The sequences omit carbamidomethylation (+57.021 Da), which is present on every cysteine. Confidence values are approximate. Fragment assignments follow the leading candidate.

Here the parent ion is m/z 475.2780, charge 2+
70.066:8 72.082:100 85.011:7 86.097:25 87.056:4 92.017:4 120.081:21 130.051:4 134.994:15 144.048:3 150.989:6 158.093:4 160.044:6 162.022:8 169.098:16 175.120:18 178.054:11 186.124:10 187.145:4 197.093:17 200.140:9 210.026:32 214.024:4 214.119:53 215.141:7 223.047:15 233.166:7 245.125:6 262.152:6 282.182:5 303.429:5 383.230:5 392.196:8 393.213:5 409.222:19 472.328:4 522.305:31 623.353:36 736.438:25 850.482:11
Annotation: y_1 +R (175.120) | y_2 +S (262.152) | y_3 +F (409.222) | y_4 +L (522.305) | y_5 +T (623.353) | y_6 +L (736.438) | y_7 +N (850.482) | b_2 +VN (214.119) | y_1-NH3 (158.093) | y_2-NH3 (245.125) | y_3-NH3 (392.196) | b_2-NH3 (197.093) | a_2 (186.124) | internal LT-CO (187.145) | internal LT (215.141) | immonium V (72.082) | immonium L/I (86.097) | immonium N (87.056) | immonium F (120.081)
Interpretation: VNLTLFSR (99%)
Molecular formula: C43H72N12O12
Theoretical neutral mass: 948.5393 Da
Error: +2.3 ppm
Precursor neutral mass: 948.541 Da
Order not fixed by the main ion series: none

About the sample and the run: Digestion protease: trypsin. Instrument: Q Exactive HF; fragmentation: HCD.